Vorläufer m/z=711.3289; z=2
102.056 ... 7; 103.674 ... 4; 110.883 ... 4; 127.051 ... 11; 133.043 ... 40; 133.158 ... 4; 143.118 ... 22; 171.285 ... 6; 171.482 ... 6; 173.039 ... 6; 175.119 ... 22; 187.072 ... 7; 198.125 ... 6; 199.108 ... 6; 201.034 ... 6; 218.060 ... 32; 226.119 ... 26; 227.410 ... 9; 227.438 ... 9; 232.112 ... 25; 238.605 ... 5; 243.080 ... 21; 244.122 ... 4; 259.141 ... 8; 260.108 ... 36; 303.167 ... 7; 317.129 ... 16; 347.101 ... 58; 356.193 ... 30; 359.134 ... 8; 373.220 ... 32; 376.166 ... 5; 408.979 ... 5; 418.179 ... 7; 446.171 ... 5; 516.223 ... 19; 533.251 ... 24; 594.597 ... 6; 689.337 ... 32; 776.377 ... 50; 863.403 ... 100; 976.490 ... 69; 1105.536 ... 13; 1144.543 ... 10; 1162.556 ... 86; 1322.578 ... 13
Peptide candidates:
1) VC(cam)GELSSGVC(cam)PTR - near certain
Chemical formula: C56H96N18O21S2
Precursor mass error: -0.4 ppm
Cleavages seen: 10 of 12
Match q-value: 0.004
Order taken from the database: G8-V9, P11-T12
Peak annotations:
102.056 ... 7 [immonium E]; 103.674 ... 4 [?]; 110.883 ... 4 [?]; 127.051 ... 11 [?]; 133.043 ... 40 [immonium C(cam)]; 133.158 ... 4 [?]; 143.118 ... 22 [?]; 171.285 ... 6 [?]; 171.482 ... 6 [?]; 173.039 ... 6 [?]; 175.119 ... 22 [y1]; 187.072 ... 7 [int GE]; 198.125 ... 6 [?]; 199.108 ... 6 [int PT]; 201.034 ... 6 [?]; 218.060 ... 32 [int C(cam)G]; 226.119 ... 26 [?]; 227.410 ... 9 [?]; 227.438 ... 9 [?]; 232.112 ... 25 [a2]; 238.605 ... 5 [?]; 243.080 ... 21 [?]; 244.122 ... 4 [?]; 259.141 ... 8 [y2-NH3]; 260.108 ... 36 [b2]; 303.167 ... 7 [?]; 317.129 ... 16 [b3]; 347.101 ... 58 [int C(cam)GE]; 356.193 ... 30 [y3-NH3]; 359.134 ... 8 [?]; 373.220 ... 32 [y3]; 376.166 ... 5 [?]; 408.979 ... 5 [?]; 418.179 ... 7 [a4]; 446.171 ... 5 [b4]; 516.223 ... 19 [y4-NH3]; 533.251 ... 24 [y4]; 594.597 ... 6 [?]; 689.337 ... 32 [y6]; 776.377 ... 50 [y7]; 863.403 ... 100 [y8]; 976.490 ... 69 [y9]; 1105.536 ... 13 [y10]; 1144.543 ... 10 [y11-H2O]; 1162.556 ... 86 [y11]; 1322.578 ... 13 [y12]

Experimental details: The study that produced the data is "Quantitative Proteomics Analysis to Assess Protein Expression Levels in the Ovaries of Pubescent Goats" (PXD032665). The sample derives from Capra hircus. Experimental condition: strain: Anhui white goat; material: ovary; itraq mix: prepubertal and pubertal ovaries. Digestion was done with trypsin. Acquired on Q Exactive HF.